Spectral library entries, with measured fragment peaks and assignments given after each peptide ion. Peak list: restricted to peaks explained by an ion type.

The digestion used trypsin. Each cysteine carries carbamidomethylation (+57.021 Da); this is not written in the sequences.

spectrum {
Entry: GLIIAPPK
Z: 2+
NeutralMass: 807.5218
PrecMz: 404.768
M/Z|relative abundance|Ion
129.102|3.66|y1-H2O+
130.086|2.86|y1-NH3+
141.102|6.16|internal AP-CO
143.118|38.43|a2+
147.113|6.00|y1+
157.133|1.08|internal IA-CO
169.097|6.93|internal AP
171.113|12.89|b2+
185.128|1.41|internal IA
195.113|1.83|internal PP
199.180|16.78|internal LI-CO
226.155|3.37|y2-H2O+
227.175|5.33|internal LI
244.165|20.19|y2+
266.150|1.12|internal APP
282.180|1.15|internal IAP
284.196|9.04|b3+
323.207|4.28|y3-H2O+
341.218|100.00|y3+
394.244|1.77|y4-H2O+
412.255|36.62|y4+
525.338|18.08|y5+
638.422|16.44|y6+
}
How sure: near certain

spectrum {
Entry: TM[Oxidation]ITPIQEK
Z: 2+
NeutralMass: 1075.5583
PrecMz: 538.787
M/Z|relative abundance|Ion
129.102|25.83|y1-H2O+
130.086|11.38|y1-NH3+
147.113|30.10|y1+
185.092|6.68|b2-CH4SO+
231.079|2.37|b2-H2O+
249.090|21.36|b2+
258.145|1.77|y2-H2O+
276.154|2.07|y2+
294.181|100.00|internal ITP-H2O
298.176|2.10|b3-CH4SO+
312.191|2.00|internal ITP
339.202|6.47|internal PIQ
362.173|3.67|b3+
386.203|6.59|y3-H2O+
387.186|6.93|y3-NH3+
404.213|6.71|y3+
440.249|3.36|internal TPIQ
463.221|1.12|b4+
468.244|2.73|internal PIQE
517.297|1.83|y4+
614.349|28.37|y5+
697.386|2.22|y6-H2O+
715.396|15.19|y6+
828.481|14.43|y7+
}
How sure: near certain